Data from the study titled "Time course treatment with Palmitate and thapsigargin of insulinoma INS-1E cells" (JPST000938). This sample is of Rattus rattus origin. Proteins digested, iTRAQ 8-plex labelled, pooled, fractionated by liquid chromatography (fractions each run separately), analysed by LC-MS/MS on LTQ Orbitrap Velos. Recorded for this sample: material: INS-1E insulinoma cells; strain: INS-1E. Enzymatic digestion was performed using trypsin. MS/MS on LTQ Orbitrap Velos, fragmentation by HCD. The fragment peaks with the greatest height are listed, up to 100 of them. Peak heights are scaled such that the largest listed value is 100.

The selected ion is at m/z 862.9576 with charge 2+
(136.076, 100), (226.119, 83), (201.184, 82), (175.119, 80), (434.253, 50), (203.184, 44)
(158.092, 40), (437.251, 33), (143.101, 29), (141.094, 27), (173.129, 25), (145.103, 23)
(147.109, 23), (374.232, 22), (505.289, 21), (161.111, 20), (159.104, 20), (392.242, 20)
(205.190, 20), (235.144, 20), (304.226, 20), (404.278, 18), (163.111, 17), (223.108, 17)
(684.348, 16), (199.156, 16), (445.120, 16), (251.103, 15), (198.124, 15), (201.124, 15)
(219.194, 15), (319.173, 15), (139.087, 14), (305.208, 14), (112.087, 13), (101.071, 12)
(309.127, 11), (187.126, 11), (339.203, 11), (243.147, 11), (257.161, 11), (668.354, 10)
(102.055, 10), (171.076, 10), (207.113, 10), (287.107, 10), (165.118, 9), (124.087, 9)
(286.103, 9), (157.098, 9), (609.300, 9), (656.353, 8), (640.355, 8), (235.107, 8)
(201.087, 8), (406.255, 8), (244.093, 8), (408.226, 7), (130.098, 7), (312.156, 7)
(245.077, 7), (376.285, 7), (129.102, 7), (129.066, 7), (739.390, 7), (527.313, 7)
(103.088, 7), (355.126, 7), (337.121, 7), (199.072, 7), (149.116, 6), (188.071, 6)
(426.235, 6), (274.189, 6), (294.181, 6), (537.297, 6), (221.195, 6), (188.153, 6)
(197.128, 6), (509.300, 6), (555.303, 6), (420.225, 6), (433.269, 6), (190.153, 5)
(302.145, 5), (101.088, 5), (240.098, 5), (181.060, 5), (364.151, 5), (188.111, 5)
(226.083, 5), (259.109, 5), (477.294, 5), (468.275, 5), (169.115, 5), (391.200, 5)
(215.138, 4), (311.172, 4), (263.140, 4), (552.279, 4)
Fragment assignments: 101.071 -> immonium Q, 102.055 -> immonium E, 112.087 -> immonium R-17, 136.076 -> immonium Y, 158.092 -> y1-17, 175.119 -> y1, 302.145 -> y3-17, 305.208 -> cleaved tag, 319.173 -> y3, 339.203 -> internal PQI, 406.255 -> a1, 426.235 -> internal PQIS, 434.253 -> b1, 477.294 -> a2, 505.289 -> b2, 640.355 -> a3, 668.354 -> b3, 739.390 -> b4
Ranked matches: {"(+304.21)-EAYAPQISLEGSR": "99%"}
Formula: C68[13C]7H121N20[15N]O25
Share of listed intensity explained: 28%
Bond coverage: 6 of 12
Protein: Granule associated Rac and RHOG effector 1 (Garre1, A0ABK0M298)
Position in protein: 430-442
Precursor neutral mass: 1723.901 Da
Residues whose order the peaks leave open: P5-E10, G11-S12